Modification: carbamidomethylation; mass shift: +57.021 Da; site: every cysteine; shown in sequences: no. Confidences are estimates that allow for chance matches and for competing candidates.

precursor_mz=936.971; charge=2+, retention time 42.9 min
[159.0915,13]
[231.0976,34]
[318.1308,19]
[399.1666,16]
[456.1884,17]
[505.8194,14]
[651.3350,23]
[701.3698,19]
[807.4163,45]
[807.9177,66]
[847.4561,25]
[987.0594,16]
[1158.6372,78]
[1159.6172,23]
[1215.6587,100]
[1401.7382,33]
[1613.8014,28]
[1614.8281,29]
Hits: {"SATPDWGPTLVEELTTR": 0.90}
Calculated mass: 1871.9265 Da; Intensity explained: 74%; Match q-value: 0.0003; Organism: Ferrimicrobium acidiphilum; Termini: one end was not made by the enzyme; Residues whose order the peaks leave open: S1-T3, P4-D5, P8-L10, V11-R17
Fragment matches:
159.0915  immonium W
399.1666  int. PDW
456.1884  int. PDWG
701.3698  y12++
807.4163  y14++
807.9177  y14++ isotope
847.4561  y7
1158.6372  y10
1215.6587  y11
1401.7382  y12
1613.8014  y14

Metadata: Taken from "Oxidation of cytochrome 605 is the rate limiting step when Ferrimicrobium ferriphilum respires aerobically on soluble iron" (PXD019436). The specimen is from Ferrimicrobium acidiphilum DSM 19497. Protease for the digest: trypsin. Instrument = Orbitrap Fusion; fragmentation = HCD.